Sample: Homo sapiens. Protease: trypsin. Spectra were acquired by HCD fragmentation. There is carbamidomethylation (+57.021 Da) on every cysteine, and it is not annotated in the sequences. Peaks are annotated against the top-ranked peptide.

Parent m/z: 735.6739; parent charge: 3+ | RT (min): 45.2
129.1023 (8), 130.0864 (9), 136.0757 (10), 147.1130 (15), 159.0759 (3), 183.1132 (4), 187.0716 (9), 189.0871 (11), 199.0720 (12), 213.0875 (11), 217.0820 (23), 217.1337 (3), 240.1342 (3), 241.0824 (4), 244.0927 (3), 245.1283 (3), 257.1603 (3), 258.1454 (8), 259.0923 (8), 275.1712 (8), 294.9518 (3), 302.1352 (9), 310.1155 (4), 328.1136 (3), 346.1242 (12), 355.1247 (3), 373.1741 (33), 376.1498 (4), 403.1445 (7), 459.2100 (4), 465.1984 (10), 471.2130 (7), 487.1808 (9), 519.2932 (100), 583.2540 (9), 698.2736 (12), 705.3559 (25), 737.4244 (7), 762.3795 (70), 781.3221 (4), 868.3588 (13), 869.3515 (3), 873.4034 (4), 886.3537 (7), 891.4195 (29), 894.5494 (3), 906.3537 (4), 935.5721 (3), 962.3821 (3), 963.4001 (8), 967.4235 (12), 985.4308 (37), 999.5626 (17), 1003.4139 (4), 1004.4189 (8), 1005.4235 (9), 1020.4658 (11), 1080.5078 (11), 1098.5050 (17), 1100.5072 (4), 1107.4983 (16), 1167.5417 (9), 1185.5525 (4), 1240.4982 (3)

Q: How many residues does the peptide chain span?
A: Number of residues: 20.

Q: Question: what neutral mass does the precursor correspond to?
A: 2204.000 Da. Working: subtract the proton mass 1.00728 from the m/z, then multiply by 3.

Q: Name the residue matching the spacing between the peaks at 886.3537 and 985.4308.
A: Here the gap is 99.0771, a match for valine (V) with its residue mass of 99.0684.

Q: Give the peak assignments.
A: 519.2932 [y4] | 762.3795 [y7] | 985.4308 [b9] | 891.4195 [y8] | 705.3559 [y6] | 217.0820 [int(DT)] | 1098.5050 [b10] | 1107.4983 [y10] | 147.1130 [y1] | 868.3588 [b8-H2O] | 346.1242 [int(SEE)] | 199.0720 [a2] | 698.2736 [b6] | 967.4235 [b9-H2O] | 1020.4658 [y9] | 1080.5078 [b10-H2O] | 189.0871 [int(TS)] | 187.0716 [int(EG)] | 583.2540 [b5] | 130.0864 [y1-NH3] | 1167.5417 [b11-H2O] | 258.1454 [y2-NH3] | 129.1023 [y1-H2O] | 259.0923 [int(EE)] | 275.1712 [y2] | 886.3537 [b8] | 403.1445 [int(SEEG)] | 241.0824 [int(EE-H2O)] | 1185.5525 [b11] | 781.3221 [b7-H2O] | 873.4034 [y8-H2O] | 459.2100 [int(LSEE)] | 217.1337 [int(PF-CO)] | 328.1136 [int(SEE-H2O)] | 245.1283 [int(PF)] | 159.0759 [int(EG-CO)] | 244.0927 [int(EGG)] | 257.1603 [y2-H2O]

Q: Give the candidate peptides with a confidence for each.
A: (-17.03)-QDKPMDTSVLSEEGGEPFQK
Certainty: 99%

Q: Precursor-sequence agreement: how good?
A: The calculated m/z equals 735.6721; accordingly, the error equals +2.5 ppm.

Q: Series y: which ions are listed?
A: y1, y2, y4, y6, y7, y8, y9 and y10.

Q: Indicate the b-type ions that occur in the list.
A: b5, b6, b8, b9, b10 and b11.

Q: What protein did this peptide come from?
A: TP53-binding protein 1 (TP53BP1, Q12888), residues 388 to 407.